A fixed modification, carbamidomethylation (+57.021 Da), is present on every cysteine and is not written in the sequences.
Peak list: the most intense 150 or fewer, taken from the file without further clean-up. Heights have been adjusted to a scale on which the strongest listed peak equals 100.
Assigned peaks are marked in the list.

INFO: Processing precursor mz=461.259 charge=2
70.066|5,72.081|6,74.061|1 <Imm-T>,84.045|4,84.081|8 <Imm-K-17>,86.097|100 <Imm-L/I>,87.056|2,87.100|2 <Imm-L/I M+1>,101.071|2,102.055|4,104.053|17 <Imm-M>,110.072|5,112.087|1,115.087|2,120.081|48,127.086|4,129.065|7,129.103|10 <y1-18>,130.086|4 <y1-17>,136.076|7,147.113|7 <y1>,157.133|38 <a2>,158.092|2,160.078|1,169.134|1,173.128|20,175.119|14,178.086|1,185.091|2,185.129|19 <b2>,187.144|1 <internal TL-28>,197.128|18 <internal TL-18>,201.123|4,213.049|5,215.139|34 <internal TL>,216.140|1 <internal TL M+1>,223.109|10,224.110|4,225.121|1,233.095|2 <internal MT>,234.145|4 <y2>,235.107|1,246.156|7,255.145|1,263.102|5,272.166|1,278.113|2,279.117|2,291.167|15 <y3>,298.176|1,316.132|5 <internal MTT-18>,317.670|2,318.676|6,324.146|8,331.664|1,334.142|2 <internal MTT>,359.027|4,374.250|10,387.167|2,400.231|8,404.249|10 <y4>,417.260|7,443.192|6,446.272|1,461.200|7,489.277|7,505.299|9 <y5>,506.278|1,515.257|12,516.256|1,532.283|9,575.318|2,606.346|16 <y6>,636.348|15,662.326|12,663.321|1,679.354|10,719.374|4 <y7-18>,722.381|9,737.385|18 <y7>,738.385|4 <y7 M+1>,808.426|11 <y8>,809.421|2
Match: LAMTTLGSK - 0.99
Mods: none
Elemental formula: C39H72N10O13S
Intensity explained: 52%
Bonds covered: 8 of 8
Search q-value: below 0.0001
Organism: Dreissena polymorpha
Precursor neutral mass: 920.503 Da

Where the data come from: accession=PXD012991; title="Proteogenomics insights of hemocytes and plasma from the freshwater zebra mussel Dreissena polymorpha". Sampled organism(s): Dreissena polymorpha. Protein digestion was performed with trypsin. Note that the instrument was Q Exactive.